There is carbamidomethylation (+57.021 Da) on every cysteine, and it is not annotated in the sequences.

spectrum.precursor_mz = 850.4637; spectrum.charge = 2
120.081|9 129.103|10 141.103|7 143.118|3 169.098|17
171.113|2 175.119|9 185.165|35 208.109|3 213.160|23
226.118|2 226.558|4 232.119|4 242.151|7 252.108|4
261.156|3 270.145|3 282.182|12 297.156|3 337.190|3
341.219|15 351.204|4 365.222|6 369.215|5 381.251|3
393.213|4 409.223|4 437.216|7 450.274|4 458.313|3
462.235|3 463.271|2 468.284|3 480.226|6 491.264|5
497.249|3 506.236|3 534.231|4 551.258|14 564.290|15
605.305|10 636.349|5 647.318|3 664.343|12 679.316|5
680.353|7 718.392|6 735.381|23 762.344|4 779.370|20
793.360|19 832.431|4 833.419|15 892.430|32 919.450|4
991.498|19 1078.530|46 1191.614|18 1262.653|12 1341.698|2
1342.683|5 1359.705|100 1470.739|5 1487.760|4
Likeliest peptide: VIQPALSVVNDQNFR
Match probability: 99%
PTMs: none; Elemental formula: C75H122N22O23; Precursor mass error: +4.4 ppm; Bonds covered: 11 of 14; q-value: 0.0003; Protein's organism: Fervidobacterium pennivorans; Neutral mass: 1698.913 Da; Order taken from the database: V1-I2, Q12-F14
Peak assignments: 120.081 is imm F; 141.103 is internal PA-CO; 169.098 is internal PA; 175.119 is y1+; 185.165 is a2+; 213.160 is b2+; 226.118 is internal QP; 242.151 is internal IQ; 282.182 is internal PAL; 297.156 is internal QPA; 341.219 is b3+; 369.215 is internal PALS; 468.284 is internal PALSV; 564.290 is y4+; 679.316 is y5+; 680.353 is y12++; 735.381 is y13-H2O++; 793.360 is y6+; 892.430 is y7+; 991.498 is y8+; 1078.530 is y9+; 1191.614 is y10+; 1262.653 is y11+; 1341.698 is y12-H2O+; 1342.683 is y12-NH3+; 1359.705 is y12+; 1470.739 is y13-NH3+; 1487.760 is y13+

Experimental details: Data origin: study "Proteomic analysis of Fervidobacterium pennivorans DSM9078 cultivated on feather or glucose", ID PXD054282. Source species: Fervidobacterium pennivorans DSM 9078. Experimental condition: strain: DSM 9078; genome: CP003260. The peptides come from proteins digested with trypsin. Which instrument? Orbitrap Exploris 480.